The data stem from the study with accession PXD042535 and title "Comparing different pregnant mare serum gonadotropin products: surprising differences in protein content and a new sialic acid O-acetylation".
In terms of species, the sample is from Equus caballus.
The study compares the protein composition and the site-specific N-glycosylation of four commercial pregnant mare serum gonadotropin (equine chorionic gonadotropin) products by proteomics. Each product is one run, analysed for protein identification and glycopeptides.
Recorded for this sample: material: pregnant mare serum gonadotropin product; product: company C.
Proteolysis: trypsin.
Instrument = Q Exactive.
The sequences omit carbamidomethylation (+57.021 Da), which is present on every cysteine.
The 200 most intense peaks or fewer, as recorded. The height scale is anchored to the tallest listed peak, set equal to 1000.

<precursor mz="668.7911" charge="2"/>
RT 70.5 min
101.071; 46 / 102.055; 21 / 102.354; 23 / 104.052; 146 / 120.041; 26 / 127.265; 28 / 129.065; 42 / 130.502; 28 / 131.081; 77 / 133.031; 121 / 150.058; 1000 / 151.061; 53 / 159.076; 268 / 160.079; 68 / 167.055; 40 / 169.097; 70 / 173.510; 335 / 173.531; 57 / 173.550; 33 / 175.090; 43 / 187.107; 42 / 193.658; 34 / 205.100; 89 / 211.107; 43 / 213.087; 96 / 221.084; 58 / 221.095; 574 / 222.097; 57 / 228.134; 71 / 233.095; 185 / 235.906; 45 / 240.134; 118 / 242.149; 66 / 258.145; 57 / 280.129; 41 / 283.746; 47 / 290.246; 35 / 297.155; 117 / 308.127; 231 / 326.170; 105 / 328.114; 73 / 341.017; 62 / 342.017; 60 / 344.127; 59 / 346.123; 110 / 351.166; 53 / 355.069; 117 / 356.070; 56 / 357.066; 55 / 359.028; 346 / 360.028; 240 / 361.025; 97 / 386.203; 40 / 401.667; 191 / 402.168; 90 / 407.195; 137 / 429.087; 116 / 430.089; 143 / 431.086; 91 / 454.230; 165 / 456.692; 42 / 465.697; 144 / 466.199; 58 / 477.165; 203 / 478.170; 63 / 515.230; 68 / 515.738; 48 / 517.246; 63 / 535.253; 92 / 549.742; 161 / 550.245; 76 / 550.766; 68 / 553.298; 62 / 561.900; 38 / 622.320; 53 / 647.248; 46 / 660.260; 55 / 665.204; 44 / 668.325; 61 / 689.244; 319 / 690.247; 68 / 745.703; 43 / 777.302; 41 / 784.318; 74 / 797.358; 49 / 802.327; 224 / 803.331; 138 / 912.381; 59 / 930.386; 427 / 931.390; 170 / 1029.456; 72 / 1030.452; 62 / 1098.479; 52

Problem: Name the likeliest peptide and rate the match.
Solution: MTEDPDLQVSAM 0.99

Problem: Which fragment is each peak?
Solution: 150.058 y1+, 221.095 y2+, 930.386 b8+, 689.244 b6+, 159.076 int SA, 308.127 y3+, 802.327 b7+, 477.165 b4+, 233.095 b2+, 931.390 b8+ isotope, 454.230 int PDLQ, 104.052 M immonium, 803.331 b7+ isotope, 407.195 y4+, 240.134 int VSA-H2O, 346.123 int TED, 326.170 int PDL, 213.087 int DP, 535.253 y5+, 205.100 a2+, 131.081 int SA-CO, 784.318 b7-H2O+, 328.114 int DPD, 1029.456 b9+, 228.134 int QV, 169.097 int VS-H2O, 160.079 int SA isotope, 690.247 b6+ isotope, 242.149 int LQ, 517.246 y5-H2O+, 478.170 b4+ isotope, 1030.452 b9+ isotope, 553.298 int PDLQV, 912.381 b8-H2O+, 344.127 b3-H2O+, 222.097 y2+ isotope, 258.145 int VSA, 151.061 y1+ isotope, 1098.479 b10-H2O+, 101.071 Q immonium, 187.107 int VS, 386.203 int QVSA, 102.055 E immonium